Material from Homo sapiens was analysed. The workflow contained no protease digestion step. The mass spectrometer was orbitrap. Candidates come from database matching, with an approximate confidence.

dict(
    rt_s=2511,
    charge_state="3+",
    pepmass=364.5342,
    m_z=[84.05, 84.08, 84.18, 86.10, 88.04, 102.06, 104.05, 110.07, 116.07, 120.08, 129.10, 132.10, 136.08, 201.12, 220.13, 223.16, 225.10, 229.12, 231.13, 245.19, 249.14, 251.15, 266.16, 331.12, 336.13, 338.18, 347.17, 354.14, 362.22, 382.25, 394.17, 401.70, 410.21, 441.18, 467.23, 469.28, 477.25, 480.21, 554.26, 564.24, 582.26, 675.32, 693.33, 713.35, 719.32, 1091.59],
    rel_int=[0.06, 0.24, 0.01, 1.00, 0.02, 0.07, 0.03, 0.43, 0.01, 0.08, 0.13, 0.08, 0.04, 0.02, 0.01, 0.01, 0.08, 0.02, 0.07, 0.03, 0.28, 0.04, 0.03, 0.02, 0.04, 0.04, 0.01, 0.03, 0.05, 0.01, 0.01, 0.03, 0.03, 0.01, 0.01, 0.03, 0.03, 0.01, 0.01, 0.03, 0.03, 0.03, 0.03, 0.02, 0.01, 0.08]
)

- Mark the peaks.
  imm L/I (86.10); imm H (110.07); b2-NH3+ (249.14); imm K-NH3 (84.08); parent+ (1091.59); y1+ (132.10); int. SH (225.10); imm E (102.06); imm E-H2O (84.05); b3-NH3+ (362.22); int. HL (251.15); int. ESH-H2O (336.13); b4-NH3+ (477.25); b6-NH3+ (693.33); b2+ (266.16); y4+ (469.28); y2+ (245.19); int. ESH (354.14); imm D (88.04); int. LD-CO (201.12); y6+ (713.35); int. LD (229.12); y3+ (382.25); int. HL-CO (223.16); int. ESHL (467.23); b6-NH3++ (347.17)

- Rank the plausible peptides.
  KHLDESHLL (0.99)

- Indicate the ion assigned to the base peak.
  It is imm L/I at m/z 86.10: the immonium ion of leucine or isoleucine.

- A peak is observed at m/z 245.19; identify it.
  m/z 245.19 corresponds to y2+, i.e. the last 2 residues (LL), charge 1+.

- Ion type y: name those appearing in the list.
  y1, y2, y3, y4 and y6.

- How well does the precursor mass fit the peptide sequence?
  Theory gives m/z 364.5330; the error is then +3.3 ppm.